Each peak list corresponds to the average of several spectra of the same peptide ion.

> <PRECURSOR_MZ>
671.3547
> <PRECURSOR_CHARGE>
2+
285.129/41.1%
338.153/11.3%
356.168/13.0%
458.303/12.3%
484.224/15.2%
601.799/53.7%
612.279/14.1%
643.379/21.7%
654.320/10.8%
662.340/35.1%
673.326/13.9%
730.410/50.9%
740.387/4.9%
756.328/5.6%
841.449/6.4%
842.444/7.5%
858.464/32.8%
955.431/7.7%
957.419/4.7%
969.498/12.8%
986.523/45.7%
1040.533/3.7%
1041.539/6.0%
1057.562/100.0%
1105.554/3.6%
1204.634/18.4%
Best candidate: HFAQQSGQALVR - 99%
Formula: C58H92N20O17
Calculated mass: 1340.6949 Da
Intensity explained: 81%
Cleavages seen: 9 of 11
Marked peaks: b2 (285.129); b3-H2O (338.153); b3 (356.168); y4 (458.303); b4 (484.224); b5 (612.279); y6 (643.379); p-H2O^2+ (662.340); y7 (730.410); b7 (756.328); y8-NH3 (841.449); y8 (858.464); b9 (955.431); y9-NH3 (969.498); y9 (986.523); y10-NH3 (1040.533); y10 (1057.562); y11 (1204.634)

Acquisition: Origin (species): Zea mays. Fragmented by CID.